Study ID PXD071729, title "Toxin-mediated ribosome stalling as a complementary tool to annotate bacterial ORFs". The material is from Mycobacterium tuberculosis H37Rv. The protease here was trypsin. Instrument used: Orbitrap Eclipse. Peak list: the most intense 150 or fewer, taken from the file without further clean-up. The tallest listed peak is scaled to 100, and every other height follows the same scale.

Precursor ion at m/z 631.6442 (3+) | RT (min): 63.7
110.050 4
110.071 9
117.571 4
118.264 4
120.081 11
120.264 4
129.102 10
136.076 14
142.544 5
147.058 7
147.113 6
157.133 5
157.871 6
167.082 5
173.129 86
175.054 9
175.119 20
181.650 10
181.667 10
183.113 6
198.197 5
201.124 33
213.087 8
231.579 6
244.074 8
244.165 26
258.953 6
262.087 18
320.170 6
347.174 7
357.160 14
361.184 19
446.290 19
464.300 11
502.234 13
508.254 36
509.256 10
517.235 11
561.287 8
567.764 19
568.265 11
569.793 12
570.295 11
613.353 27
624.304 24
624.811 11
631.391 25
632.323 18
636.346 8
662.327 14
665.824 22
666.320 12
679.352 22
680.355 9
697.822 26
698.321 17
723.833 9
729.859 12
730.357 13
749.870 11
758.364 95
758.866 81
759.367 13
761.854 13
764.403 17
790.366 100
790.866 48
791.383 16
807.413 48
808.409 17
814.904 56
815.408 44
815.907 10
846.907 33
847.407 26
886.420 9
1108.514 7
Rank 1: SLLGQM[Oxidation]LTSRPC[Carbamidomethyl]PTC[Carbamidomethyl]R
Estimated probability: 99%
PTMs: oxidation on M6, carbamidomethylation on C12 and carbamidomethylation on C15 | Mass error: +2.2 ppm | Intensity explained: 56% | Cleavages seen: 8 of 15 | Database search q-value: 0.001 | Measured neutral mass: 1891.911 Da | Residues whose order the peaks leave open: S1-L2, S9-C15
Labelled peaks: 173.129 (a2+); 175.119 (y1+); 183.113 (b2-H2O+); 201.124 (b2+); 517.235 (y8++); 567.764 (y9++); 568.265 (y9++ M+1); 624.304 (y10++); 624.811 (y10++ M+1); 665.824 (y11-CH4SO++); 666.320 (y11-CH4SO++ M+1); 697.822 (y11++); 698.321 (y11++ M+1); 758.364 (y13-CH4SO++); 758.866 (y13-CH4SO++ M+1); 759.367 (y13-CH4SO++ M+2); 761.854 (y12++); 790.366 (y13++); 790.866 (y13++ M+1); 814.904 (y14-CH4SO++); 815.408 (y14-CH4SO++ M+1); 815.907 (y14-CH4SO++ M+2); 846.907 (y14++); 847.407 (y14++ M+1)